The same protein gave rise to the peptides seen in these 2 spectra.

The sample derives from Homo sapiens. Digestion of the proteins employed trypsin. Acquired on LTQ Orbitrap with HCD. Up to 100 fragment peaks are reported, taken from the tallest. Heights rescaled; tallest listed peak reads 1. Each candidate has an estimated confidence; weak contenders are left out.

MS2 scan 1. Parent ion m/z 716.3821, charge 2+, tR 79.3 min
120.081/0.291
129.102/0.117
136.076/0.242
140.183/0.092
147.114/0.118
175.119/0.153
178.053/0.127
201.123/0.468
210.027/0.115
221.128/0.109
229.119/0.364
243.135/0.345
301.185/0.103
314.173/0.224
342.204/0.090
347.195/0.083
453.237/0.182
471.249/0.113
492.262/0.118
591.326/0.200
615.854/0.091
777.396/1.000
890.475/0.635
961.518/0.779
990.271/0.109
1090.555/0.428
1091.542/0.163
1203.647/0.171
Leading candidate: EVLEALGEVMVSR (0.99)
Ion assignments:
ion	m/z
y1+	175.119
a2+	201.123
b2+	229.119
internal-LE	243.135
internal-LEA	314.173
b3+	342.204
b4-H2O+	453.237
b4+	471.249
y4+	492.262
y5+	591.326
y7+	777.396
y8+	890.475
y9+	961.518
y10+	1090.555
y11+	1203.647

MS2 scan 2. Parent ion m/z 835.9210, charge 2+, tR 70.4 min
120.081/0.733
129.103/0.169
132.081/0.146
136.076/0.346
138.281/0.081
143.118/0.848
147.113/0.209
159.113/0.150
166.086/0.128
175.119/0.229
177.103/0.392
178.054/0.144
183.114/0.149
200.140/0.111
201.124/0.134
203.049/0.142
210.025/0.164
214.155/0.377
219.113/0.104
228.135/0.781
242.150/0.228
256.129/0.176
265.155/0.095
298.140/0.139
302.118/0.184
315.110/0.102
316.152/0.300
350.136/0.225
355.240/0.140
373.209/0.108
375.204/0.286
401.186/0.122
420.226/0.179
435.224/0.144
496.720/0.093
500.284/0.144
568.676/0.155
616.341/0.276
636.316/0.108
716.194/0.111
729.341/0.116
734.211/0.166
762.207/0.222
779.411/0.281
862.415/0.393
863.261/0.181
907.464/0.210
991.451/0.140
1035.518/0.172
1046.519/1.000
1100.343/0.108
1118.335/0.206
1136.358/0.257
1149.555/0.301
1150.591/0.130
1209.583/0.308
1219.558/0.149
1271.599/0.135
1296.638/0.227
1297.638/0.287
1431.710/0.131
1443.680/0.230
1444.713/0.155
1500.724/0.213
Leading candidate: [Carbamidomethyl]-IGFFNQQYAEQLR (0.85)
Ion assignments:
ion	m/z
imm F	120.081
imm Y	136.076
a1+	143.118
y1+	175.119
a2+	200.140
b2+	228.135
b3+	375.204
y5+	616.341
b5+	636.316
y6+	779.411
y7+	907.464
y8+	1035.518
y9+	1149.555
y10+	1296.638
y10+ M+1	1297.638
y12+	1500.724

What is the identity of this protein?
ATP-binding cassette sub-family F member 1 (ABCF1, Q8NE71).

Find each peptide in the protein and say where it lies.
IGFFNQQYAEQLR (690-702), EVLEALGEVMVSR (830-842).

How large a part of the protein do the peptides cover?
The peptides include 26 of the 845 residues of the protein (3%).